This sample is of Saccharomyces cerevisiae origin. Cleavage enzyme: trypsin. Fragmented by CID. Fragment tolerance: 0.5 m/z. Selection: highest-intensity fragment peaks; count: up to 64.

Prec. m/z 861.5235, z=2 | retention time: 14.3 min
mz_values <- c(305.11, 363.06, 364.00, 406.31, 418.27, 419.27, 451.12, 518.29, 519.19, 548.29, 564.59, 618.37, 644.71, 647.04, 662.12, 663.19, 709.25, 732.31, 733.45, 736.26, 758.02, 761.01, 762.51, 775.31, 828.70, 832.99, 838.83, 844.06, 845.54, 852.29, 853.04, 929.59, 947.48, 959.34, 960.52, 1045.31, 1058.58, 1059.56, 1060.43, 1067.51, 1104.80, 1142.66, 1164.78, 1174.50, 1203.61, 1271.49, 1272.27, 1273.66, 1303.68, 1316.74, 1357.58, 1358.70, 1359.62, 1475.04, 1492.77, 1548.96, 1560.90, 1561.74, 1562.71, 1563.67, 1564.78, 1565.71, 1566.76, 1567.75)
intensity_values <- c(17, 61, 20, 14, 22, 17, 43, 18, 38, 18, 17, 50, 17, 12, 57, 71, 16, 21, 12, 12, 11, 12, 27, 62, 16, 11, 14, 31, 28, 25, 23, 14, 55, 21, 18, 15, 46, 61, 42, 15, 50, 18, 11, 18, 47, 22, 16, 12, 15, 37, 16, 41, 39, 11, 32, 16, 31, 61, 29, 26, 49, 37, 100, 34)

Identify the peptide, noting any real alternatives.
1. (+304.21)-TLVNQSPNLK(+304.21)	confident, 99%

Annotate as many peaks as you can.
775.31: y4, 947.48: b6, 1104.80: y7, 618.37: b3, 1203.61: y8, 451.12: y1, 519.19: b2, 1316.74: y9, 852.29: p-H2O 2+, 1271.49: b9, 732.31: b4, 406.31: b1, 929.59: b6-H2O, 733.45: b4 isotope

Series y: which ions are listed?
y1, y4, y7, y8 and y9.

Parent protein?
ADP-ribosylation factor-binding protein GGA2 (GGA2, P38817), residues 473 to 482.